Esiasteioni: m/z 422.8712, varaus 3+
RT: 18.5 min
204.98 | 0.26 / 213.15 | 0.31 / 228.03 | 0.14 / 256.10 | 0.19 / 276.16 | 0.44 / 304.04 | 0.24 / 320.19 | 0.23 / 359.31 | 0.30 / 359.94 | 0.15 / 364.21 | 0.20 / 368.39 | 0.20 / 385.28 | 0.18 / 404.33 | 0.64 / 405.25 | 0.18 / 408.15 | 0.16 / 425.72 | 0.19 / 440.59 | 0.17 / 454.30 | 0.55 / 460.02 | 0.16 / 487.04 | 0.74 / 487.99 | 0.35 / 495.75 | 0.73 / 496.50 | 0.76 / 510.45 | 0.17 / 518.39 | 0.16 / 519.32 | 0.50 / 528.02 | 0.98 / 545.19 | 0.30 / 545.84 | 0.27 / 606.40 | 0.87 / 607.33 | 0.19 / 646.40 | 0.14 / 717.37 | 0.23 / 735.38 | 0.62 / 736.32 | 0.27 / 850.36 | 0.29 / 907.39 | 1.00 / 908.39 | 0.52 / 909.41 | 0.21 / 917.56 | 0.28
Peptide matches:
- LVM(ox)GDESDKTR [0.99]
Mods: oxidation on M3
Precursor error: -0.3 ppm
Intensity explained: 65%
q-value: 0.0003
Measured neutral mass: 1265.592 Da
Termini: one end was not made by the enzyme
Peaks accounted for:
907.39: y8
528.02: y9²⁺
606.40: y5
496.50: b9²⁺
404.33: y3
735.38: y6
454.30: y8²⁺
908.39: y8 M+1
519.32: y4
276.16: y2
213.15: b2
359.31: y6-H2O²⁺
850.36: y7
736.32: y6 M+1
304.04: y5²⁺
717.37: y6-H2O
368.39: y6²⁺
425.72: y7²⁺
607.33: y5 M+1
405.25: y3 M+1
385.28: y10³⁺

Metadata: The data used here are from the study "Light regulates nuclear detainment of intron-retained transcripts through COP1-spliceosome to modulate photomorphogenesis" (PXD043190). Sampled organism(s): Arabidopsis thaliana. The sample: genotype: DCS5 overexpression (YFP tag); treatment: immunoprecipitation bait DCS5 (YFP tag). The proteins were cleaved with trypsin. Instrument: Orbitrap Fusion; fragmentation: HCD. The fragment scans are low resolution (about ±0.5 m/z).